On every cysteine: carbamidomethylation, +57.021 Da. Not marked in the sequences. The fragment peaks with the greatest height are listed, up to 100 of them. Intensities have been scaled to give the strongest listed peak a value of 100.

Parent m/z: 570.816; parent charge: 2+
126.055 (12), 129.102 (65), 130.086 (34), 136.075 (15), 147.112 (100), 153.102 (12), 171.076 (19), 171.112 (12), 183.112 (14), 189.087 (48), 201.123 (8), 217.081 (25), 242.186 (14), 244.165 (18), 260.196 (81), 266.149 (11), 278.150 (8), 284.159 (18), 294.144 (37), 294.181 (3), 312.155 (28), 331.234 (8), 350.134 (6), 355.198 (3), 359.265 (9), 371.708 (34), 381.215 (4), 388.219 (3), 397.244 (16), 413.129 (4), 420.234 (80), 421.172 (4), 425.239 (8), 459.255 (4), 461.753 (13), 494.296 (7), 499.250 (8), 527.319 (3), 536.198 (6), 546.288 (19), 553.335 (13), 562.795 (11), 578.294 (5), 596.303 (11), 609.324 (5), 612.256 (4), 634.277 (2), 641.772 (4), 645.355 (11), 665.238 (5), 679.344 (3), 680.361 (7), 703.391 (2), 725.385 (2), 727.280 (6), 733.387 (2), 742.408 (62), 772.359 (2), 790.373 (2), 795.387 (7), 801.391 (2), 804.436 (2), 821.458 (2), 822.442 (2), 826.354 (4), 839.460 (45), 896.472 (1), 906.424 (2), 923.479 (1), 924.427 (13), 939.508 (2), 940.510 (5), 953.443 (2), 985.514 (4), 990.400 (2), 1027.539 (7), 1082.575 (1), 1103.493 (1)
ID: ISTPPVSSQPK
Probability correct: 99%
Mods: none | Elemental formula: C50H85N13O17 | Share of listed intensity explained: 59% | Cleavages seen: 9 of 10 | Neutral mass: 1139.617 Da | Residues whose order the peaks leave open: S8-Q9
Peaks accounted for: 147.112 -> y1 | 244.165 -> y2 | 459.255 -> y4 | 546.288 -> y5 | 645.355 -> y6 | 742.408 -> y7 | 371.708 -> y7++ | 839.460 -> y8 | 420.234 -> y8++ | 940.510 -> y9 | 1027.539 -> y10 | 201.123 -> b2 | 129.102 -> y1-H2O | 130.086 -> y1-NH3 | 355.198 -> y3-NH3 | 725.385 -> y7-NH3 | 821.458 -> y8-H2O | 923.479 -> y9-NH3 | 461.753 -> y9-H2O++ | 183.112 -> b2-H2O | 284.159 -> b3-H2O | 381.215 -> b4-H2O | 171.076 -> internal-ST-H2O | 189.087 -> internal-ST | 294.181 -> internal-PPV | 499.250 -> internal-PVSSQ | 596.303 -> internal-PPVSSQ

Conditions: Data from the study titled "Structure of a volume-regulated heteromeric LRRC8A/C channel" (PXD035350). The study covers Homo sapiens and Mus musculus. Affinity-purified LRRC8A/C volume-regulated anion channel complexes from HEK293 cells (endogenous or overexpressed) were analysed by targeted mass spectrometry. Heavy-labelled reference peptides were used to determine the absolute ratio of LRRC8A to LRRC8C subunits. The protein sample was treated with trypsin for digestion. Instrument: Orbitrap Exploris 480.